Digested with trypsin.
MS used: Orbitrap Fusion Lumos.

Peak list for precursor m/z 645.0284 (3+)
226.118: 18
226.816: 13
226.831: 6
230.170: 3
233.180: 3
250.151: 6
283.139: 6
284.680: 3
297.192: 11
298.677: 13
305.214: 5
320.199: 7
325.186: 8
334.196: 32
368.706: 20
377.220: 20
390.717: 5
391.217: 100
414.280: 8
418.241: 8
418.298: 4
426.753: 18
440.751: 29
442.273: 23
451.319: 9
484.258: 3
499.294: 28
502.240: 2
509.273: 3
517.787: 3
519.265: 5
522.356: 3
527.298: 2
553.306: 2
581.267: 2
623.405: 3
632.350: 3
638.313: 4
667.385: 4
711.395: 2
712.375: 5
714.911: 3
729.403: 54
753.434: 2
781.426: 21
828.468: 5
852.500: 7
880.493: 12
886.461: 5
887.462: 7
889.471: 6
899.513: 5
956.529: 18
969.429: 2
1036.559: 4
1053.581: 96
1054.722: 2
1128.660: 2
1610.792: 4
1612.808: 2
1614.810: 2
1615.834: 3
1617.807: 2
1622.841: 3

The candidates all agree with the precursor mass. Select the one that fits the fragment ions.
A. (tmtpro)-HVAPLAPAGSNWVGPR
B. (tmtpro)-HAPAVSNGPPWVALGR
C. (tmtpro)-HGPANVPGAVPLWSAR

Best fit: C
b and y ions with a match: 1 for A, 1 for B and 20 for C.

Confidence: 99%
Fragment assignments:
b5²⁺ 391.22
y10 1053.58
y6 729.40
b4²⁺ 334.20
b6²⁺ 440.75
b2 499.29
b1 442.27
b5 781.43
y9 956.53
internal GPA 226.12
b3²⁺ 298.68
b6 880.49
a1 414.28
b4-H2O²⁺ 325.19
a6 852.50
internal PAN 283.14
b2²⁺ 250.15
y7 828.47
intact tag 305.21
y4 519.27
y8 899.51
y6-NH3 712.38
b4 667.39
y10-NH3 1036.56
y5 632.35
b8²⁺ 517.79
b8-NH3²⁺ 509.27
internal PLWS 484.26
y4-NH3 502.24
y10²⁺ 527.30
a5 753.43
b9²⁺ 553.31
y6-H2O 711.40